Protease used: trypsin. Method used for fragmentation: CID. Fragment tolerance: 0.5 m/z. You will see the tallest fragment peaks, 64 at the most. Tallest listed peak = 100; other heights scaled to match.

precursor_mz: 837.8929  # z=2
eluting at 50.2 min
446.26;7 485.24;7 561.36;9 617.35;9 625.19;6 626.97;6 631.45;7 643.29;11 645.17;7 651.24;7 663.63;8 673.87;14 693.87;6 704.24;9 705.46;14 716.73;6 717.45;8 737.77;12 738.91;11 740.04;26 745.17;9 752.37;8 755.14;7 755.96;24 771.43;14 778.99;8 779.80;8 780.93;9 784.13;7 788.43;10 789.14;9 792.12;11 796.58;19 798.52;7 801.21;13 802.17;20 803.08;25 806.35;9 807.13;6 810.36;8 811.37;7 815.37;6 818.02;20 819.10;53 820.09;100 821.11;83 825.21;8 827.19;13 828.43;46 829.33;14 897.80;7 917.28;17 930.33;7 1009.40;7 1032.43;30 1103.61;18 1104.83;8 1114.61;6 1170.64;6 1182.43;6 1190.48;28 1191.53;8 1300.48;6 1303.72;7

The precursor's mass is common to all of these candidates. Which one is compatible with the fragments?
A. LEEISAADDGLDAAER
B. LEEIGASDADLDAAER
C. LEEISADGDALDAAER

Choice C, LEEISADGDALDAAER. The counts of b and y ions that match are 14 for A, 12 for B and 17 for C.

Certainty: 99%
Fragment ions: precursor-H2O++ = 828.43, y10 = 1032.43, y12 = 1190.48, y11 = 1103.61, y9 = 917.28, b6 = 643.29, y5 = 561.36, y7 = 745.17, y12 13C = 1191.53, b9 = 930.33, b4 = 485.24, y4 = 446.26, y13 = 1303.72, b6-H2O = 625.19, b8 = 815.37, y14++ = 716.73, b11 = 1114.61, b13 = 1300.48